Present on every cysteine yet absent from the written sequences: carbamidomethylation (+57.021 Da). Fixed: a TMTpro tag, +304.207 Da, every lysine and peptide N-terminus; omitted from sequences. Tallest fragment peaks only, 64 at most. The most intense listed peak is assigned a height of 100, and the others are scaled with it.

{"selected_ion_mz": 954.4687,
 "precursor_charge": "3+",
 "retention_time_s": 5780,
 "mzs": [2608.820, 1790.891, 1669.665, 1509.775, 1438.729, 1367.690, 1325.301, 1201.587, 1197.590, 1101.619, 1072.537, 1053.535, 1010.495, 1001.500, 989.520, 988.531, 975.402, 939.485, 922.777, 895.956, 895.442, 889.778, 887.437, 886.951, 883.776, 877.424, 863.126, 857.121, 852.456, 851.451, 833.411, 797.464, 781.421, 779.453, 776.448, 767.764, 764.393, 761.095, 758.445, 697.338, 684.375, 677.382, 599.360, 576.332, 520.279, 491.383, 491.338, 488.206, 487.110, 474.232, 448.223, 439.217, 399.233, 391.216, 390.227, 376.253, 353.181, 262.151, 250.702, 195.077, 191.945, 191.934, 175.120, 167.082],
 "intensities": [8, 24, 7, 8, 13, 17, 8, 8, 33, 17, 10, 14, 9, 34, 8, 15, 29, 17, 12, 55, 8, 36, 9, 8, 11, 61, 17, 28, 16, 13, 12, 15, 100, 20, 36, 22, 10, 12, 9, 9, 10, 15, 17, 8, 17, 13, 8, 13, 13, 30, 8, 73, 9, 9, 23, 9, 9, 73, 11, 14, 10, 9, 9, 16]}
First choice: AAETVPDLPS(ph)PPTEAPAPASNTSTR
Confidence: likely
Competing matches: AAETVPDLPSPPT(ph)EAPAPASNTSTR (unlikely)
The peaks do not settle the modification site.
Source protein: TOM1-like protein 2 (Tom1l2, Q5SRX1); Taxon: Mus musculus
Peak identities for the leading candidate: 175.120 is y1; 376.253 is b1; 576.332 is b3; 677.382 is b4; 758.445 is b5-H2O; 776.448 is b5; 833.411 is y8; 887.437 is y9-NH3; 988.531 is b7; 1001.500 is y10; 1072.537 is y11; 1101.619 is b8; 1201.587 is y12

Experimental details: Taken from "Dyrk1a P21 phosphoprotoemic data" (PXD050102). The sample was sourced from Mus musculus. Peptides were produced with trypsin as the protease. The instrument in this experiment was Orbitrap Fusion; ions were fragmented by HCD.